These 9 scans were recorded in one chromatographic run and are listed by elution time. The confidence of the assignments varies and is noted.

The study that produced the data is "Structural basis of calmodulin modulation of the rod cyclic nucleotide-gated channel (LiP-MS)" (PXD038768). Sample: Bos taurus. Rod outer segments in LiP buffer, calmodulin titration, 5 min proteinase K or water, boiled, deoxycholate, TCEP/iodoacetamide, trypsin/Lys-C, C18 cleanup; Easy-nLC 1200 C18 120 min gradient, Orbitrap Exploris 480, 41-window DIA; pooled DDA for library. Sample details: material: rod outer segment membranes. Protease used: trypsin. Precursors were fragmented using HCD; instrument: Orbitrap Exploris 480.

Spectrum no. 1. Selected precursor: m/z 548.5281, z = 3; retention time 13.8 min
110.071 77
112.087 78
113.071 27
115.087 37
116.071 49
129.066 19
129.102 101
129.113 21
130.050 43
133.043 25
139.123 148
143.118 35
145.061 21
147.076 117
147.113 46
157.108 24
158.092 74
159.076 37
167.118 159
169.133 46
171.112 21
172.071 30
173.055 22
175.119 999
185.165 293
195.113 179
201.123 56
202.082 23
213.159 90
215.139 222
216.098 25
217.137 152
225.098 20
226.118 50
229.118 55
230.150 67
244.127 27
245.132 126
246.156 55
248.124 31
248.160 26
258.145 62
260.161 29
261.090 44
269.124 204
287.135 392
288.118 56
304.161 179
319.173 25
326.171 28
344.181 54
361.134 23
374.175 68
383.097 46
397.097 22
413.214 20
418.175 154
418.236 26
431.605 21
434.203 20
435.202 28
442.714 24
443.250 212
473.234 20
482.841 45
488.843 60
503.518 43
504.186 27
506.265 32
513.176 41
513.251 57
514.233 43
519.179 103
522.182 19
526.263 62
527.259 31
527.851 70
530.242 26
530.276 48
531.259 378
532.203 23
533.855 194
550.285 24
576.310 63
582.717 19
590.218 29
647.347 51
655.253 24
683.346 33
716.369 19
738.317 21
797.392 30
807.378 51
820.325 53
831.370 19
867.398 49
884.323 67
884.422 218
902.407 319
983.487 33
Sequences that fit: no confident match

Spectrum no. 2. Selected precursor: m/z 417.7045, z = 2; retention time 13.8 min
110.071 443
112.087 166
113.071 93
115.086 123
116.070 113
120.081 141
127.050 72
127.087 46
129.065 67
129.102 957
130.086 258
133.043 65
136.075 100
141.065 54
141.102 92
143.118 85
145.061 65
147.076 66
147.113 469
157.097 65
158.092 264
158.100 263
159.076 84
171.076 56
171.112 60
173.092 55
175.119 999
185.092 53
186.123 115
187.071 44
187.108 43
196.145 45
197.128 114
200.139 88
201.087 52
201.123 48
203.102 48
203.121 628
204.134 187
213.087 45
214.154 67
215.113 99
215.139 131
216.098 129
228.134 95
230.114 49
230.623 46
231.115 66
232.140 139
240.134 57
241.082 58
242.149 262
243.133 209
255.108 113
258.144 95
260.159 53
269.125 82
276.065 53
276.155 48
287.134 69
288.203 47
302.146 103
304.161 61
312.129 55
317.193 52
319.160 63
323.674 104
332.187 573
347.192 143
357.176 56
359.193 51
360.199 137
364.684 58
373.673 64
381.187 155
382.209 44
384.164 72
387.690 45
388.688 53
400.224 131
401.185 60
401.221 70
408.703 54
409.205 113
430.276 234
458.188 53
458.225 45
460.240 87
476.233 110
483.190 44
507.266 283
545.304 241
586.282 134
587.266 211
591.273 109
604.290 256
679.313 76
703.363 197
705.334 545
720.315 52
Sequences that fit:
1. MVQEAEK | 95%
Marked peaks:
* 129.102 = y1-H2O+
* 130.086 = y1-NH3+
* 147.113 = y1+
* 203.121 = a2+
* 231.115 = b2+
* 258.144 = y2-H2O+
* 276.155 = y2+
* 347.192 = y3+
* 408.703 = precursor-H2O++
* 458.225 = y4-H2O+
* 476.233 = y4+
* 586.282 = y5-H2O+
* 587.266 = y5-NH3+
* 604.290 = y5+
* 703.363 = y6+

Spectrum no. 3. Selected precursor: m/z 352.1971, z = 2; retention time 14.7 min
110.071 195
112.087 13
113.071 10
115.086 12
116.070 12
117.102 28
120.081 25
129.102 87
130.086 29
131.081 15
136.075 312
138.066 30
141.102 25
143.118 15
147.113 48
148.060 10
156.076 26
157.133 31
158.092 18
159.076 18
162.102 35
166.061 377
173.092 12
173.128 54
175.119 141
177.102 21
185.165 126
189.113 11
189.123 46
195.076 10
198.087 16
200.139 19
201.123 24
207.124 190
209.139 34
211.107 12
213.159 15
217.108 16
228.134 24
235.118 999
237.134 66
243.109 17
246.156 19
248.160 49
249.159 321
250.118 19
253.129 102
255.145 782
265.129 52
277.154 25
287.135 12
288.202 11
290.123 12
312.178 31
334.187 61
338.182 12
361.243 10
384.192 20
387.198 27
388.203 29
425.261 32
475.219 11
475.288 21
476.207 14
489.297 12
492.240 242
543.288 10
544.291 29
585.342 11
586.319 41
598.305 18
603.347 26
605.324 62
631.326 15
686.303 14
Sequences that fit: no peptide assigned

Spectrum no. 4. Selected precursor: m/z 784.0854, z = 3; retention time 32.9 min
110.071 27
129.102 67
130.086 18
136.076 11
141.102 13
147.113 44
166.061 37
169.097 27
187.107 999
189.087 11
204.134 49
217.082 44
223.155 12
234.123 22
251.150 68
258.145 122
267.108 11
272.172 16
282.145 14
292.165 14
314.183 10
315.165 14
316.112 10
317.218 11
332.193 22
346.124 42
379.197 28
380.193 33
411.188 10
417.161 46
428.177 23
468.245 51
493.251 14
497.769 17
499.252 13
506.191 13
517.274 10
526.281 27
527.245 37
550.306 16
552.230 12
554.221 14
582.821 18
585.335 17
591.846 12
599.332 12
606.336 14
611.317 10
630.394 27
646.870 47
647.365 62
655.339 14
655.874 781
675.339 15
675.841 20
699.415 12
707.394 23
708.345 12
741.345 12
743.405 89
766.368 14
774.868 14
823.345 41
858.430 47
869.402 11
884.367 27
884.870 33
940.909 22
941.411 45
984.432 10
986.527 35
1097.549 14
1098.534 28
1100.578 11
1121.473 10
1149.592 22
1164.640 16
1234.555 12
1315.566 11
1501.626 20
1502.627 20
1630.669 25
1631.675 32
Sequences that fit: unassigned

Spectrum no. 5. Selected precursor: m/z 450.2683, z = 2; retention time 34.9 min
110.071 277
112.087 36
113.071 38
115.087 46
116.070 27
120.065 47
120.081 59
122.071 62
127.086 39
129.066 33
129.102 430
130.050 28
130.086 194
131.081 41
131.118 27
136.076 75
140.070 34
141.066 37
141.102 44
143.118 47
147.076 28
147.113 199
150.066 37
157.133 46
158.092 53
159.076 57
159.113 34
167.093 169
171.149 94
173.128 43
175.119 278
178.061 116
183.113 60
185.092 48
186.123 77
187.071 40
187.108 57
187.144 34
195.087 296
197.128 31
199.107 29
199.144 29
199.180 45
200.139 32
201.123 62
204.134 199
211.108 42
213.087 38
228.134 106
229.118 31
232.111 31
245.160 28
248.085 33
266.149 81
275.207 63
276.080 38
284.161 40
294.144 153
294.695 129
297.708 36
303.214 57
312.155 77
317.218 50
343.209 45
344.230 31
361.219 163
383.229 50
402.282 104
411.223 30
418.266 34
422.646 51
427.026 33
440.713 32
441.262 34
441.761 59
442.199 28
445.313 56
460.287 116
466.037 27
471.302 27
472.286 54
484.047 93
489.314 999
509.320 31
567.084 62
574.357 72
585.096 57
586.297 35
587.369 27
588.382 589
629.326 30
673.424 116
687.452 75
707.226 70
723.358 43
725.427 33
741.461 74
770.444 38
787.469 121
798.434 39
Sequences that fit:
1. (-17.03)-QTVVSVRK | 90%
Marked peaks:
* 112.087 = Imm-R-NH3
* 129.102 = y1-H2O+
* 130.086 = y1-NH3+
* 147.113 = y1+
* 185.092 = a2+
* 213.087 = b2+
* 245.160 = y4++
* 284.161 = a3+
* 294.144 = b3-H2O+
* 294.695 = y5++
* 303.214 = y2+
* 312.155 = b3+
* 343.209 = internal-SVR
* 344.230 = y6++
* 383.229 = a4+
* 402.282 = y3+
* 411.223 = b4+
* 441.262 = precursor-H2O++
* 471.302 = y4-H2O+
* 472.286 = y4-NH3+
* 489.314 = y4+
* 588.382 = y5+
* 687.452 = y6+

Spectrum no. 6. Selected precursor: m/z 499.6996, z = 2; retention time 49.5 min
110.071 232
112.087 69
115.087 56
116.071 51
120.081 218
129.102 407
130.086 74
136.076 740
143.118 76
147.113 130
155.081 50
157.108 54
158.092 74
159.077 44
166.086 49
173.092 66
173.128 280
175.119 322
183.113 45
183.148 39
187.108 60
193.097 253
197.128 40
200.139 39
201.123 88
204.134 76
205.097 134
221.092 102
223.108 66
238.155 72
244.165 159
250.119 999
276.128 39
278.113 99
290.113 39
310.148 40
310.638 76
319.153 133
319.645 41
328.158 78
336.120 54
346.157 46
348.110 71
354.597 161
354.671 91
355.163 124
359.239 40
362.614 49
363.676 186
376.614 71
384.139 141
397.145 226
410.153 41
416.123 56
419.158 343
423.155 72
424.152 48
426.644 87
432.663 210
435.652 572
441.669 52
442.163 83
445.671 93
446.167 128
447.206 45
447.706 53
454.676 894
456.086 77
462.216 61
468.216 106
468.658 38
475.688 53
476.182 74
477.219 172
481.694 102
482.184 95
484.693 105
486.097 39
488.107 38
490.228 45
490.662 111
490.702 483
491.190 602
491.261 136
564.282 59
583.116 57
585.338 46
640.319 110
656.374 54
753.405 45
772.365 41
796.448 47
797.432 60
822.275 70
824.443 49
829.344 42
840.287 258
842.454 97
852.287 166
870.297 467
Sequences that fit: no reliable match

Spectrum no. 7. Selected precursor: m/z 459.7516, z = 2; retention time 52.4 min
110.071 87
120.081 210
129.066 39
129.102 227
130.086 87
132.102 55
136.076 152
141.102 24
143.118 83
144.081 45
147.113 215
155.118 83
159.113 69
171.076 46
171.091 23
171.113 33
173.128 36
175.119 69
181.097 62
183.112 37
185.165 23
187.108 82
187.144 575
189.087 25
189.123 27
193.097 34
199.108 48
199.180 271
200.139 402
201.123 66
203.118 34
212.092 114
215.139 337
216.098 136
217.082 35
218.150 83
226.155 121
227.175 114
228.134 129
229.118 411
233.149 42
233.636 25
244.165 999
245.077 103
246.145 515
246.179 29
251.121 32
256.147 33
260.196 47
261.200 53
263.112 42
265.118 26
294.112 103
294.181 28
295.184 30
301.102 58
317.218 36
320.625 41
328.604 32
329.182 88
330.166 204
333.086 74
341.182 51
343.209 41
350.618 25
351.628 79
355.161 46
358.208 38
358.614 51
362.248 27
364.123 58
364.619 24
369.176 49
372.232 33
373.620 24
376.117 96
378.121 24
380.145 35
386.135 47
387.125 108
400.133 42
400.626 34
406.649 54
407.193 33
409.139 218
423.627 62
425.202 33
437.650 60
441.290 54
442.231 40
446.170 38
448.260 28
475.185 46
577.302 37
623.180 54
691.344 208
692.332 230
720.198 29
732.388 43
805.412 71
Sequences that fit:
1. LIDEMVAK | 90%
Marked peaks:
* 129.102 = y1-H2O+
* 130.086 = y1-NH3+
* 147.113 = y1+
* 199.180 = a2+
* 200.139 = y2-H2O+
* 201.123 = y2-NH3+
* 218.150 = y2+
* 227.175 = b2+
* 317.218 = y3+
* 448.260 = y4+
* 577.302 = y5+
* 692.332 = y6+
* 805.412 = y7+

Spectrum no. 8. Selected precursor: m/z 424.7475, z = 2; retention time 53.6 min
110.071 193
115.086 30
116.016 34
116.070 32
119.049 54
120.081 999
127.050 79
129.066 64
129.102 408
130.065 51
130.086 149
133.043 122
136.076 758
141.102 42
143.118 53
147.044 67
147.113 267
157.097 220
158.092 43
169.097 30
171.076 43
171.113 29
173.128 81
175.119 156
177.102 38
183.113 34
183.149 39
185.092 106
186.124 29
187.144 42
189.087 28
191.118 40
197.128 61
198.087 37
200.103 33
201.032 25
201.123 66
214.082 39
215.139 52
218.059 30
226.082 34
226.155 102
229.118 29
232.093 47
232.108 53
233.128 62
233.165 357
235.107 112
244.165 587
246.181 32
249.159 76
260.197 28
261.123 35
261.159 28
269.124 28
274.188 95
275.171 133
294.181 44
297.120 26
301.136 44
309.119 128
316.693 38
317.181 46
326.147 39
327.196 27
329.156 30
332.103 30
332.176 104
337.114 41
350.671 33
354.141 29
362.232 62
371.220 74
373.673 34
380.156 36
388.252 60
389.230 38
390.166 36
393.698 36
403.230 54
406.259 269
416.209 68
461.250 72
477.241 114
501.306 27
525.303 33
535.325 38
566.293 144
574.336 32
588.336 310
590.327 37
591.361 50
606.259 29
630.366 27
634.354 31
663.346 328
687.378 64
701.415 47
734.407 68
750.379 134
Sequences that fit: not identified

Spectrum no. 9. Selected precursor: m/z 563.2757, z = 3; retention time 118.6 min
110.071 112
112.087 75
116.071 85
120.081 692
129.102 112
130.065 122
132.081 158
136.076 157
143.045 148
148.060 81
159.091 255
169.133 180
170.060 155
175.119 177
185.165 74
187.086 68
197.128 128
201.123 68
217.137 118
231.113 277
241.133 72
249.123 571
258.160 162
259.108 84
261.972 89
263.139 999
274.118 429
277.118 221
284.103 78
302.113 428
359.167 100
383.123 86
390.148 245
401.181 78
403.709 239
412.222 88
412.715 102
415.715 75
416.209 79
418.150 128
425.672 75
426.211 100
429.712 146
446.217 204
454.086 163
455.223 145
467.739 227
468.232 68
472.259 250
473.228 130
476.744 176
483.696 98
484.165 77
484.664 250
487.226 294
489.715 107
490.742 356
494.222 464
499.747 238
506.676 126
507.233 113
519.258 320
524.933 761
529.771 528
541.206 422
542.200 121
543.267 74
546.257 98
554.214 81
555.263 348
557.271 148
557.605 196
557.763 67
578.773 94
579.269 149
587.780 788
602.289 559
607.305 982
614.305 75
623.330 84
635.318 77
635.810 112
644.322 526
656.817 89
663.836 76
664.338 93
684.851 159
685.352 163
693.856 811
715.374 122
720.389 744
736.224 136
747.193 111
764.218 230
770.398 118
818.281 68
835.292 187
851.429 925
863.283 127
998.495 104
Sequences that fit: no reliable match